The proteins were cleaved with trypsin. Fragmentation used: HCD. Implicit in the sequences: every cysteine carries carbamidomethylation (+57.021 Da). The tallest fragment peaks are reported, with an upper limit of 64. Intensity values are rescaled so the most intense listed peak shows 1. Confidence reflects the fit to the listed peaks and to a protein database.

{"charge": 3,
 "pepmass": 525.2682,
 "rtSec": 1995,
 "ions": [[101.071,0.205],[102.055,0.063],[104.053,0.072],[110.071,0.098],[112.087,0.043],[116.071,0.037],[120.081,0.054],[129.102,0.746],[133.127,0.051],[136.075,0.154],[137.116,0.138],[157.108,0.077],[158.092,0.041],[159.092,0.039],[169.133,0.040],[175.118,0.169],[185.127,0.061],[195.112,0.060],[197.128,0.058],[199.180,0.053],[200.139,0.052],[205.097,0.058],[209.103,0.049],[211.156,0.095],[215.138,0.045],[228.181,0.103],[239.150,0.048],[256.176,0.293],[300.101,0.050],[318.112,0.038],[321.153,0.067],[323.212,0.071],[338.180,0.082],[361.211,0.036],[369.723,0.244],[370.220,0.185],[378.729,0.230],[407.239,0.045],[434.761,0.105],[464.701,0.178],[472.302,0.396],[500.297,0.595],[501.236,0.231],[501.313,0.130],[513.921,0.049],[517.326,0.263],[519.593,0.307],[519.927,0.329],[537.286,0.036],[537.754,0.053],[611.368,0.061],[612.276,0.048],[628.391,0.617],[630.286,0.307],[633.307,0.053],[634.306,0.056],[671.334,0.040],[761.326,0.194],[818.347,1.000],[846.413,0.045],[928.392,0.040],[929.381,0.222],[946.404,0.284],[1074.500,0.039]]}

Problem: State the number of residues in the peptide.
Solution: Number of residues: 12.

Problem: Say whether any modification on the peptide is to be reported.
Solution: None.

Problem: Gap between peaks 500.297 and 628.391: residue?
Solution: The spacing comes out at 128.094. That corresponds to lysine (K), residue mass 128.095.

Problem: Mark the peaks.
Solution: 175.118 is y1 +R, 338.180 is y2 +Y, 630.286 is y4 +EY, 761.326 is y5 +M, 818.347 is y6 +G, 946.404 is y7 +Q, 1074.500 is y8 +K, 537.754 is y8²⁺, 256.176 is b2 +RV, 500.297 is b4 +PF, 628.391 is b5 +K, 378.729 is b6²⁺ +Q, 407.239 is b7²⁺ +G, 157.108 is y1-H2O, 158.092 is y1-NH3, 321.153 is y2-NH3, 612.276 is y4-H2O, 928.392 is y7-H2O, 929.381 is y7-NH3, 464.701 is y7-H2O²⁺, 239.150 is b2-NH3, 611.368 is b5-NH3, 369.723 is b6-H2O²⁺, 228.181 is a2, 472.302 is a4, 519.593 is prec-NH3³⁺, 169.133 is internal VP-CO, 197.128 is internal VP, 300.101 is internal GME-H2O, 318.112 is internal GME, 101.071 is imm. Q, 102.055 is imm. E, 104.053 is imm. M, 112.087 is imm. R-NH3, 136.075 is imm. Y, 519.927 is prec-NH3³⁺ iso1

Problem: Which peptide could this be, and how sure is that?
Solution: RVPFKQGMEYYR
Assignment confidence: 99%
Close rivals: nothing close

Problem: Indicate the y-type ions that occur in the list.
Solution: y1, y2, y4, y5, y6, y7 and y8.

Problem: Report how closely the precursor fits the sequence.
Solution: Calculation gives m/z 525.2696, hence an error of -2.8 ppm.

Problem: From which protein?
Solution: Acylamino-acid-releasing enzyme (APEH, P13798), residues 677 to 688.